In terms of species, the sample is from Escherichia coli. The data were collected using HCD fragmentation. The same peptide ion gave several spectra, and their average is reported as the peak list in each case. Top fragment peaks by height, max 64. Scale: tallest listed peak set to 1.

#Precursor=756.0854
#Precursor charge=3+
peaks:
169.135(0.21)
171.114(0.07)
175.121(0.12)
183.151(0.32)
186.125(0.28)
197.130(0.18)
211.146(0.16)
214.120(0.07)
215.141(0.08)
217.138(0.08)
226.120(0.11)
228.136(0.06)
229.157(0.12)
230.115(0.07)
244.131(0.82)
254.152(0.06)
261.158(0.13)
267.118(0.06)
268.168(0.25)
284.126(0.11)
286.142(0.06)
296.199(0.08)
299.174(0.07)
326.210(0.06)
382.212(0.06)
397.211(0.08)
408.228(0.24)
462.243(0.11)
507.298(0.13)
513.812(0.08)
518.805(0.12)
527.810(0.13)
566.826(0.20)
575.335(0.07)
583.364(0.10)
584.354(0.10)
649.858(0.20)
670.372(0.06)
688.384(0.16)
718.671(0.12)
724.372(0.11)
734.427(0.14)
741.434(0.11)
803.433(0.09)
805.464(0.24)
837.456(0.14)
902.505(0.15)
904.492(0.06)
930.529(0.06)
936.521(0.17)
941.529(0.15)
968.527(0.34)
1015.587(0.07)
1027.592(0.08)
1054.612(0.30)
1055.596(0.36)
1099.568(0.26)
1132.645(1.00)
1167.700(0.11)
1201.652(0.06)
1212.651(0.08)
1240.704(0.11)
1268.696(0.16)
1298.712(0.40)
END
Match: Q(pyro)KHPTIPVGLLMYANLVFNK (near certain)
Elemental formula: C107H168N26O26S
Cleavages seen: 10 of 19
Residues whose order the peaks leave open: Q1-I6, P7-G9, N15-L16, N19-K20
Annotated peaks: 169.135 = internal PV-CO, 171.114 = internal GL, 183.151 = internal IP-CO, 197.130 = internal PV, 211.146 = internal IP, 215.141 = internal TI, 228.136 = internal NL, 244.131 = y2-NH3+, 254.152 = y4++, 261.158 = y2+, 299.174 = internal ANL, 408.228 = y3+, 462.243 = internal YANL, 507.298 = y4+, 518.805 = b10-H2O++, 527.810 = b10++, 584.354 = b11++, 670.372 = b6-H2O+, 688.384 = b6+, 734.427 = y6+, 805.464 = y7+, 941.529 = b9+, 968.527 = y8+, 1054.612 = b10+, 1099.568 = y9+, 1167.700 = b11+, 1212.651 = y10+